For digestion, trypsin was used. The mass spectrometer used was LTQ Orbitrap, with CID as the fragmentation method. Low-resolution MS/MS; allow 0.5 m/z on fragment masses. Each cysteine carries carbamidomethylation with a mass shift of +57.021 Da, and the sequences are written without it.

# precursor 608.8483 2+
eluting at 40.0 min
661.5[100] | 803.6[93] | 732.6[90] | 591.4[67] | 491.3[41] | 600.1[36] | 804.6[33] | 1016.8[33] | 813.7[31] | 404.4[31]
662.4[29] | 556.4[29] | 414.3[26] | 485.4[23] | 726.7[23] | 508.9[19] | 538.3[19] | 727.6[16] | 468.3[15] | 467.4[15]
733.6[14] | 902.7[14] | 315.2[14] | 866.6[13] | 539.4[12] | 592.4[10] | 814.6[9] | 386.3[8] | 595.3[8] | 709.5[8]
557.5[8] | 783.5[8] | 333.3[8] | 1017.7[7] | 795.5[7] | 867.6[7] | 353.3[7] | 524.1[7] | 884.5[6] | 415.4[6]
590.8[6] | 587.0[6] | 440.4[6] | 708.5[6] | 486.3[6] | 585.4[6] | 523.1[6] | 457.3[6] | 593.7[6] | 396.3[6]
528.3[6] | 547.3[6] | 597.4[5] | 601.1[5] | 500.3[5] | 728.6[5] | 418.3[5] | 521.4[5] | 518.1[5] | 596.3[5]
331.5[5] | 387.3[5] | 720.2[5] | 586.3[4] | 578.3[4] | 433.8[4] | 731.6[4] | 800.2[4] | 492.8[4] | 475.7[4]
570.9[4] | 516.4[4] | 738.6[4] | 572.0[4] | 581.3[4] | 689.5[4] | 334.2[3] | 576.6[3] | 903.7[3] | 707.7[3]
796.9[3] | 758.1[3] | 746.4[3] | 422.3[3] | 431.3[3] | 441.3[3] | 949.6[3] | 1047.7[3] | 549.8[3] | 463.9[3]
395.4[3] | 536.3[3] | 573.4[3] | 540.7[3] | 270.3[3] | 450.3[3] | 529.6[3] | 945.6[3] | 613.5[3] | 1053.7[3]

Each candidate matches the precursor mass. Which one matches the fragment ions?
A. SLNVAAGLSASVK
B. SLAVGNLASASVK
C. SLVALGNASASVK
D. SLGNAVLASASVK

A. Tally of matched b and y ions: 18 for A, 10 for B, 9 for C and 9 for D.

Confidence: 99%
Fragment matches:
mz,ion
315.2,b3
333.3,y3
386.3,a4 or y4-18
396.3,b4-18
404.4,y4
414.3,b4
415.4,b4 iso1
467.4,b5-18
468.3,b5-17
485.4,b5
486.3,b5 iso1
491.3,y5
508.9,y11^2
556.4,b6
557.5,b6 iso1
600.1,prec-18^2
613.5,b7
661.5,y7
662.4,y7 iso1
708.5,b8-18
709.5,b8-17
732.6,y8
733.6,y8 iso1
795.5,b9-18
803.6,y9
804.6,y9 iso1
813.7,b9
814.6,b9 iso1
866.6,b10-18
902.7,y10
903.7,y10 iso1
1016.8,y11
1017.7,y11 iso1
1053.7,b12-17